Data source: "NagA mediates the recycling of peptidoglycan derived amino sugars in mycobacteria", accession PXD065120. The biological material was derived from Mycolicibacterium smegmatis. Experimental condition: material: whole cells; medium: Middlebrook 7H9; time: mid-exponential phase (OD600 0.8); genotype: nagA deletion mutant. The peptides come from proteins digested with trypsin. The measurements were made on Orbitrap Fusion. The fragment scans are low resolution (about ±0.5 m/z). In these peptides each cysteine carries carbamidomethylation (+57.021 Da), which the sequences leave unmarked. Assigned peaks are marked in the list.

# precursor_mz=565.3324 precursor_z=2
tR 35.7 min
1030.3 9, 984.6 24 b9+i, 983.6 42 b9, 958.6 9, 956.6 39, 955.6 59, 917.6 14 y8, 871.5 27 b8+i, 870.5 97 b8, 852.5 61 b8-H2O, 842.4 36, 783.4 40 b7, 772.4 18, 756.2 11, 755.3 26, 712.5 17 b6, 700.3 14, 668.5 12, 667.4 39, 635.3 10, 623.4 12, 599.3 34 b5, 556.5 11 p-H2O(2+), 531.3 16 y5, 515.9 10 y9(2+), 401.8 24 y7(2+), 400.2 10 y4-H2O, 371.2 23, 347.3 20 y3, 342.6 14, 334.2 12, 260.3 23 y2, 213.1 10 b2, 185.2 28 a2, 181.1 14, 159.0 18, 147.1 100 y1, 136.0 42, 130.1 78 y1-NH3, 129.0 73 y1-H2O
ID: VLDRDLASLK
Confidence in the match: near certain, 99%
Alternative assignments: n/a
PTMs: none; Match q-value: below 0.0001; Order not fixed by the main ion series: R4-D5